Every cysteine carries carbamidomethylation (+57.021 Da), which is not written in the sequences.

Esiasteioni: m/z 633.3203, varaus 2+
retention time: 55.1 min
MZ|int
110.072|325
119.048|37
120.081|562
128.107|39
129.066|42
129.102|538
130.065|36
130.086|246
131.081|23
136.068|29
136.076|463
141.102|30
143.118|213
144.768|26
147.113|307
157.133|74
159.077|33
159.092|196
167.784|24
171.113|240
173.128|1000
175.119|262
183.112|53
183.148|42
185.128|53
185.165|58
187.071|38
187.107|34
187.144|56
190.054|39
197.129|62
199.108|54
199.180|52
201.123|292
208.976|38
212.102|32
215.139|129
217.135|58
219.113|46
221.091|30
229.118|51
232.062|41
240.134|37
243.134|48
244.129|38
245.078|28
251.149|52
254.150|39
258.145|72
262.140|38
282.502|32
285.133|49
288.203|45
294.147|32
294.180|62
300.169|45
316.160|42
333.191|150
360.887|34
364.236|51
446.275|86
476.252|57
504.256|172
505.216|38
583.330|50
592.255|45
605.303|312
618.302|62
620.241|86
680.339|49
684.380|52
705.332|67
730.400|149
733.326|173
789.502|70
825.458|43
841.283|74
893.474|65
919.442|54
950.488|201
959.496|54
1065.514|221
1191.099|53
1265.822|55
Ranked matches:
1. SLDGYFHLWK	0.99
Chemical formula: C62H84N14O15
Calculated monoisotopic mass: 1264.6241 Da
Share of listed intensity explained: 56%
Bonds covered: 8 of 9
Measured neutral mass: 1264.626 Da
Fragment matches:
- 173.128: a2
- 120.081: immonium F
- 129.102: y1-18
- 136.076: immonium Y
- 110.072: immonium H
- 147.113: y1
- 201.123: b2
- 130.086: y1-17
- 1065.514: y8
- 950.488: y7
- 159.092: immonium W
- 333.191: y2
- 730.400: y5
- 446.275: y3
- 893.474: y6
- 183.112: b2-18
- 251.149: int(HL)
- 229.118: int(LD)
- 583.330: y4
- 285.133: int(FH)
- 300.169: int(LW)
- 505.216: int(GYFH)
- 221.091: int(GY)

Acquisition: The sample was prepared from Homo sapiens. These are HCD spectra.